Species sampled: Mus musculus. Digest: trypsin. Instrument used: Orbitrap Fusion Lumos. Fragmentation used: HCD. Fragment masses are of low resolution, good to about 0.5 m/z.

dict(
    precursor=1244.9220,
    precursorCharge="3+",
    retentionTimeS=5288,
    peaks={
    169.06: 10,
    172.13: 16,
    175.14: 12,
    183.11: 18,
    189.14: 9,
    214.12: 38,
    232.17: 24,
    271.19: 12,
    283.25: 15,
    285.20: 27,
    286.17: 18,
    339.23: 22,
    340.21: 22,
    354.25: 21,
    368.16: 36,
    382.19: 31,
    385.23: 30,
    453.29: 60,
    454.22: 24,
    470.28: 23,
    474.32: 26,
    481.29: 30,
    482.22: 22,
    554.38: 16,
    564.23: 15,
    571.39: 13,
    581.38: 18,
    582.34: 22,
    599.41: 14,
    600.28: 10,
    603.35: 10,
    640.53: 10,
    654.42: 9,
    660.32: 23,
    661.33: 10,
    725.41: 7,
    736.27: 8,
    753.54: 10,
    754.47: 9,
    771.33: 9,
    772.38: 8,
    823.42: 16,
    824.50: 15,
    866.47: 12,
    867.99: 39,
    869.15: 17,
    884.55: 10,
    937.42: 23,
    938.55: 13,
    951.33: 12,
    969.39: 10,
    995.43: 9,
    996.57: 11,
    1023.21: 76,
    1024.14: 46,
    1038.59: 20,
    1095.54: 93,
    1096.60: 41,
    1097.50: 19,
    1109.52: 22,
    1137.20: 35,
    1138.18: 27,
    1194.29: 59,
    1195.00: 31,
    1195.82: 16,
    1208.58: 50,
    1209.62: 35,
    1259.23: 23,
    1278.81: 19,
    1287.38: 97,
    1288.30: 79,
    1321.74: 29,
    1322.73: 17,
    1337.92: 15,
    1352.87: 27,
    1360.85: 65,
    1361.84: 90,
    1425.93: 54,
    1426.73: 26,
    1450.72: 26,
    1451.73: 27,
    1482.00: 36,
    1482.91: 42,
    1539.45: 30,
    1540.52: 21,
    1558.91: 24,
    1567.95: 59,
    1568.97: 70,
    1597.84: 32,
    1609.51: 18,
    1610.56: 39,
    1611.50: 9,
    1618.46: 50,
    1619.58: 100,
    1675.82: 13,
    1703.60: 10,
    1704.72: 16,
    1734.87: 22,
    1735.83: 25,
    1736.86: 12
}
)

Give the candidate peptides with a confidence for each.
GGVNGLTGDLEFGENGGNPNVHFEILGTNYGEELGR (almost certain, 99%)

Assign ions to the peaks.
y24²⁺ (1287.38), y10 (1095.54), y18²⁺ (1023.21), y25²⁺ (1360.85), y22²⁺ (1194.29), y29²⁺ (1567.95), y11 (1208.58), y30²⁺ (1618.46), y10 13C (1096.60), y15²⁺ (867.99), b3 (214.12), y27²⁺ (1482.00), b5-NH3 (368.16), y21²⁺ (1137.20), y11 13C (1209.62), y14 (1597.84), b6-NH3 (481.29), y28²⁺ (1539.45), b5 (385.23), y12 (1321.74), y13 13C (1451.73), y13 (1450.72), y4 (474.32), y15 13C (1735.83), y2 (232.17), y29-H2O²⁺ (1558.91), y8 (937.42), y6 (660.32), a6 (470.28), b7-NH3 (582.34), y15 (1734.87), y9 (1038.59), y12 13C (1322.73), y7 (823.42), b7 (599.41), y8 13C (938.55), b10-H2O (866.47), y1 (175.14), b11-NH3 (996.57), b10 (884.55), y6 13C (661.33), y5 (603.35), y32²⁺ (1703.60), b11-H2O (995.43), b9 (771.33)